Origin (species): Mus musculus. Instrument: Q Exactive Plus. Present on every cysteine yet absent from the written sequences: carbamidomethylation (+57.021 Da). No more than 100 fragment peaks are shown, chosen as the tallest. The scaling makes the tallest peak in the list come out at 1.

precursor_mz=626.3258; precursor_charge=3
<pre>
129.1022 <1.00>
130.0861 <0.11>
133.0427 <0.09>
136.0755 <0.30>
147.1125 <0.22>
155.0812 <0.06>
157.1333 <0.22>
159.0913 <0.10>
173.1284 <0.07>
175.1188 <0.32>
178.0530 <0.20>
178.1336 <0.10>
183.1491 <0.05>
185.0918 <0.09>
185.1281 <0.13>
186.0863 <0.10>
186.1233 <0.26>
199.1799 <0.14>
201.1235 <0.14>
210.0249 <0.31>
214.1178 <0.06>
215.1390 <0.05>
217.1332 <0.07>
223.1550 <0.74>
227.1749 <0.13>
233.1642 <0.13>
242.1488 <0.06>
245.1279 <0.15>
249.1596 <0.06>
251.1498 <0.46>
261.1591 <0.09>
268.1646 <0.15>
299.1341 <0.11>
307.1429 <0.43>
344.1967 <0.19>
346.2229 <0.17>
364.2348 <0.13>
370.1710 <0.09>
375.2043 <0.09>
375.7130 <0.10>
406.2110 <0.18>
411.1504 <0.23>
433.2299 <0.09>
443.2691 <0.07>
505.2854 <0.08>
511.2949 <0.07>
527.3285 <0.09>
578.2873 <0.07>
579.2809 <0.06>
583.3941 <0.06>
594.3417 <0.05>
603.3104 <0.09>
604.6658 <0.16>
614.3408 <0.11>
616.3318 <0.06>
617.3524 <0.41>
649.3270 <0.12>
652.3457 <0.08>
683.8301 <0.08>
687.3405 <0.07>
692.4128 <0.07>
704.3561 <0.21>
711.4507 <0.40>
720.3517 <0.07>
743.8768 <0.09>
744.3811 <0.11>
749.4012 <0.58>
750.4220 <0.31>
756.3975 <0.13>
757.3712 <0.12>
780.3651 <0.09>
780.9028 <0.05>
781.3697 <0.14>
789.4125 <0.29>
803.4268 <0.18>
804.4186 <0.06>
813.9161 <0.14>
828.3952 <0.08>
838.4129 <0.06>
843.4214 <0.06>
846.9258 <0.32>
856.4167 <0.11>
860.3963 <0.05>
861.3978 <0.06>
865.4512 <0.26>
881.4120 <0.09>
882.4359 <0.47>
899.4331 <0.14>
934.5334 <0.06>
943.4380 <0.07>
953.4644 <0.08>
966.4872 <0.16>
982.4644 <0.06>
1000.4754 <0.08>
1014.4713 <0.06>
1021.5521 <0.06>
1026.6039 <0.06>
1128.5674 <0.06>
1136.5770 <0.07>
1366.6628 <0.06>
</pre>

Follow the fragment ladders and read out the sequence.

The precursor, m/z 626.3258 with charge state 3+, has neutral mass 1875.956 Da.

From a start of water plus a proton (19.018), the y ions read from the C-terminal end:
y1 147.1125: +128.0947 = K
y2 307.1429: +160.0304 = C(+57.02)
y3 406.2110: +99.0681 = V
y4 505.2854: +99.0744 = V
y5 652.3457: +147.0603 = F
y6 749.4012: +97.0555 = P
y? 1021.5521: +272.1509 = a gap of unknown composition
y? 1136.5770: +115.0249 = D
y? 1366.6628: +230.0858 = perhaps E + T (order unknown)
From the end of the y ladder to the whole peptide (MH+): 510.30 = a gap of unknown composition

The b-ion series, read from the N-terminus, with a start of 1.007 (one proton):
b2 251.1498: +250.1425 = perhaps H + L/I (order unknown)
b3 364.2348: +113.0850 = L/I
b4 511.2949: +147.0601 = F
b? 856.4167: +345.1218 = a gap of unknown composition
b? 943.4380: +87.0213 = S
b? 1000.4754: +57.0374 = G
b? 1128.5674: +128.0920 = K

Result: {250.1425}LF{230.0858}DSGKPFVVCK, incomplete where a mass is shown. Leu and Ile weigh the same, so both are written L.

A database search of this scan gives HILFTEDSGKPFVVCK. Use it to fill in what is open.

250.1425: HI, 250.143 by calculation
230.0858: TE, 230.090 by calculation
Its calculated mass is 1875.955 Da, and the precursor gives 1875.956.

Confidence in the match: 0.99
Explained peaks:
129.1022,y1-H2O
130.0861,y1-NH3
133.0427,imm. C(cam)
147.1125,y1
223.1550,a2
251.1498,b2
307.1429,y2
344.1967,PFV internal
346.2229,b3-H2O
364.2348,b3
375.2043,y6 2+
406.2110,y3
443.2691,PFVV internal
505.2854,y4
511.2949,b4
594.3417,b5-H2O
652.3457,y5
683.8301,y12 2+
749.4012,y6
757.3712,y13 2+
813.9161,y14 2+
838.4129,b7-H2O
856.4167,b7
943.4380,b8
982.4644,b9-H2O
1000.4754,b9
1021.5521,y9
1128.5674,b10
1136.5770,y10
1366.6628,y12